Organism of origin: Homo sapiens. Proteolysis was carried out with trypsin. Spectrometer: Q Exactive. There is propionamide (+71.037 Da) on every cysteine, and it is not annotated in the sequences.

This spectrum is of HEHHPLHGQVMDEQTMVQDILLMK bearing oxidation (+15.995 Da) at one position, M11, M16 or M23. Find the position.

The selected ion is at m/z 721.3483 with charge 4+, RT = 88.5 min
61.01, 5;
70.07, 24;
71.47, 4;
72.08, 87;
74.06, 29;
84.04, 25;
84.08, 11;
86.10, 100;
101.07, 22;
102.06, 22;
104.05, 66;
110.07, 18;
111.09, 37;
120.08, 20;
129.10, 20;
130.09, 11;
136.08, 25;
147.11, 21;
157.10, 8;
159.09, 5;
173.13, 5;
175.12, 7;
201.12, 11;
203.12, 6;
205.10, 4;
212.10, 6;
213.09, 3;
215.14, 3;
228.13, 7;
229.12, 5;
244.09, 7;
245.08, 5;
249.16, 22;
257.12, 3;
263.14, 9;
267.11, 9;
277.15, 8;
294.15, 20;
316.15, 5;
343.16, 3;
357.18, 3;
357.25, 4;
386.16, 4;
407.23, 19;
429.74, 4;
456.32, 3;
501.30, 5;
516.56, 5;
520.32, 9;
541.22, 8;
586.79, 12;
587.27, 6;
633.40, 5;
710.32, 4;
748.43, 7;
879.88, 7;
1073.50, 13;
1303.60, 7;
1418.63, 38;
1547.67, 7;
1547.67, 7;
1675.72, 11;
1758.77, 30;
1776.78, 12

The modified site is M23, giving HEHHPLHGQVMDEQTMVQDILLM[+15.9949]K. M23, not M16, is consistent with y2 at 294.15, y3 at 407.23 and y4 at 520.32. Judged by y2 at 294.15, y3 at 407.23 and b12 at 1418.63, the fit is to M23 and not to M11.

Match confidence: 99%
Explained peaks: 86.10 immonium L/I, 72.08 immonium V, 104.05 immonium M, 1418.63 b12, 1758.77 b15-H2O, 74.06 y1 2+, 84.04 immonium E-H2O, 70.07 immonium P, 102.06 immonium E, 101.07 immonium Q, 147.11 y1, 294.15 y2, 129.10 y1-H2O, 407.23 y3, 110.07 immonium H, 1073.50 b9, 586.79 b10 2+, 1776.78 b15, 84.08 immonium K-NH3, 1675.72 b14, 201.12 DI-CO internal, 130.09 y1-NH3, 267.11 b2, 520.32 y4, 541.22 b4, 1547.67 b13, 879.88 b15-H2O 2+, 228.13 QV internal, 748.43 y6, 1303.60 b11, 244.09 QD internal, 633.40 y5, 516.56 b13 3+, 229.12 DI internal, 245.08 DE internal, 386.16 b3-H2O, 429.74 y7-H2O 2+, 357.18 QDI internal, 343.16 VQD internal, 456.32 y4-CH4SO